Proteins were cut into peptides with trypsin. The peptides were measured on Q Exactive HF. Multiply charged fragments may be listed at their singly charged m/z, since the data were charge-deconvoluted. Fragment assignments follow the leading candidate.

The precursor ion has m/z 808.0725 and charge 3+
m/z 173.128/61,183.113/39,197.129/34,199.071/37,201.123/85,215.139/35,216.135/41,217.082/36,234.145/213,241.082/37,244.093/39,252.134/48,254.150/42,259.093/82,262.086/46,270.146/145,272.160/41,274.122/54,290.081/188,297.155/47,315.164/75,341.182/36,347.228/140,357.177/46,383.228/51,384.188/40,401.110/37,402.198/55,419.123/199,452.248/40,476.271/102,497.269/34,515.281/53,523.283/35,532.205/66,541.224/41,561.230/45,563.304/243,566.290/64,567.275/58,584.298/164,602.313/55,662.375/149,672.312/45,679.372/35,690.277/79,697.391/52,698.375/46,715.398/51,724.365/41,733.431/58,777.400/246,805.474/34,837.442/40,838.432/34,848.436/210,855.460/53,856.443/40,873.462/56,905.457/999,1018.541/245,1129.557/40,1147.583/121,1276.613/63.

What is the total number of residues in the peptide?
Length: 23 residues.

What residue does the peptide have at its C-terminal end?
Lysine, symbol K.

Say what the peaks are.
y2 +SK (234.145), y3 +I (347.228), y4 +E (476.271), y5 +S (563.304), y6 +V (662.375), y7 +D (777.400), y8 +A (848.436), y9 +G (905.457), y10 +L (1018.541), y11 +E (1147.583), b2 +IS (201.123), b5 +SIN (515.281), b6 +S (602.313), b7 +I (715.398), b9 +SA (873.462), y2-H2O (216.135), b2-H2O (183.113), b3-H2O (270.146), b4-H2O (383.228), b5-H2O (497.269), b6-H2O (584.298), b7-H2O (697.391), b7-NH3 (698.375), b9-H2O (855.460), b9-NH3 (856.443), b11-NH3 (1129.557), a2 (173.128), int SE-H2O (199.071), int SE (217.082), int EE-H2O (241.082), int GAD (244.093), int ISA-H2O (254.150), int EE (259.093), int C(+57.02)E-CO (262.086), int ISA (272.160), int LC(+57.02) (274.122), int C(+57.02)E (290.081), int SIN-H2O (297.155), int SIN (315.164), int LGAD (357.177), int C(+57.02)EE-H2O (401.110), int SSIN (402.198), int C(+57.02)EE (419.123), int LC(+57.02)EE (532.205)

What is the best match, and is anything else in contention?
ISSINSISALC(+57.02)EELGADVSEISK
Confidence: firm

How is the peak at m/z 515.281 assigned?
The ion b5 gives the peak at m/z 515.281; it corresponds to the first 5 residues (ISSIN), charge 1+.

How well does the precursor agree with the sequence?
Error in ppm: +0.5 (calculated m/z 808.0721).

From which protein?
UDP-glucose 6-dehydrogenase (BJF96_g5730, A0AA44WFT5), residues 319 to 341; number of other genes with the same peptide: 1.

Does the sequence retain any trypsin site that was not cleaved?
No missed cleavages.